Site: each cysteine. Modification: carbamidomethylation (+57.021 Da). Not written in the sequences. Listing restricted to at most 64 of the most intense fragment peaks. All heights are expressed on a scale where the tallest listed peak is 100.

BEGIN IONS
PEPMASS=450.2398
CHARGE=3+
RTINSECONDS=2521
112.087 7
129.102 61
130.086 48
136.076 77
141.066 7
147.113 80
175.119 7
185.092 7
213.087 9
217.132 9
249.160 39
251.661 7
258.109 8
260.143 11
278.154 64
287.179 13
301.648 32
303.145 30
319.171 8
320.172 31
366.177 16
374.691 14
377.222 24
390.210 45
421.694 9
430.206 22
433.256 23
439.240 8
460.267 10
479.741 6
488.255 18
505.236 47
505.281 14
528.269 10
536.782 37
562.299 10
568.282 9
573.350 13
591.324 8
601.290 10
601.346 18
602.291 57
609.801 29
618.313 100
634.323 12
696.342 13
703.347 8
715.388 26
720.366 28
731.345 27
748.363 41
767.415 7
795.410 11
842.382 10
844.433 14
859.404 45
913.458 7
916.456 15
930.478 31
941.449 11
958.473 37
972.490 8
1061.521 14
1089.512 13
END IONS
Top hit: LYRPANEQVMK
Conf.: very strong
Lower-ranked matches: n/a
Molecular formula: C59H97N17O17S; Precursor mass error: +0.5 ppm; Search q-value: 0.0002; Residues whose order the peaks leave open: P4-A5
Interpreted peaks: 112.087 is immonium R-17 | 129.102 is y1-18 | 130.086 is y1-17 | 136.076 is immonium Y | 147.113 is y1 | 217.132 is b3^2 | 249.160 is a2 | 258.109 is int. EQ | 260.143 is y2-18 | 278.154 is y2 | 320.172 is int. YR | 366.177 is y6-17^2 | 374.691 is y6^2 | 377.222 is y3 | 433.256 is b3 | 439.240 is int. RPAN | 488.255 is y4-17 | 505.281 is y4 | 528.269 is y9-17^2 | 536.782 is y9^2 | 573.350 is a5 | 601.346 is b5 | 609.801 is y10-17^2 | 618.313 is y10^2 | 634.323 is y5 | 715.388 is b6 | 731.345 is y6-17 | 748.363 is y6 | 844.433 is b7 | 916.456 is y8 | 972.490 is b8

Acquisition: The proteins underwent trypsin digestion. Mass spectrometer: Orbitrap Exploris 480. Fragmentation method: HCD.